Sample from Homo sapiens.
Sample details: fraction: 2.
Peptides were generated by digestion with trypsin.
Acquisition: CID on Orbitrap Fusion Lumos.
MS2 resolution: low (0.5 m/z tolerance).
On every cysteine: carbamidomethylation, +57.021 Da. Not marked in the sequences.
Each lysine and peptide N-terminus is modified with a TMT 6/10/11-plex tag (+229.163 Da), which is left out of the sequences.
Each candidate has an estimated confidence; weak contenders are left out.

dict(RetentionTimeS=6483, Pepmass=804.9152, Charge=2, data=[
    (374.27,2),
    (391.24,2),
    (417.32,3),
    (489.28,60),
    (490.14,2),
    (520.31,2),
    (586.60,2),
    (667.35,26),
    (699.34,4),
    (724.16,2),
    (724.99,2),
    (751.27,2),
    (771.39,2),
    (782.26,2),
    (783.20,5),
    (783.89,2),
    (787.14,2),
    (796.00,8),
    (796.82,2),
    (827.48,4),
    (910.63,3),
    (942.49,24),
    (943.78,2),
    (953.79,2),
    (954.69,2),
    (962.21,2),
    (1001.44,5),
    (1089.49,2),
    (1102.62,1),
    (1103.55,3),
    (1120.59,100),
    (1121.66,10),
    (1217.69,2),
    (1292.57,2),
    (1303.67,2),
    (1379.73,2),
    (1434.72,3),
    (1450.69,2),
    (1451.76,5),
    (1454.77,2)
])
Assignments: 1120.59 -> y9, 489.28 -> b3, 667.35 -> y5, 942.49 -> b7, 1121.66 -> y9 isotope, 796.00 -> parent-H2O++, 827.48 -> b6, 699.34 -> b5, 1434.72 -> b11, 1103.55 -> y9-NH3, 1303.67 -> b10, 490.14 -> b3 isotope, 782.26 -> y6, 374.27 -> b2, 1089.49 -> b8, 520.31 -> y4, 1102.62 -> y9-H2O
Candidate peptides:
1) SGDPLQDFTLMR [99%]
Molecular formula: C67[13C]4H114N17[15N]O22S; Monoisotopic mass: 1607.8180 Da; Mass error: -1.4 ppm; Share of listed intensity explained: 82%; Protein: CCAAT/enhancer-binding protein zeta (CEBPZ, Q03701); Protein's organism: Homo sapiens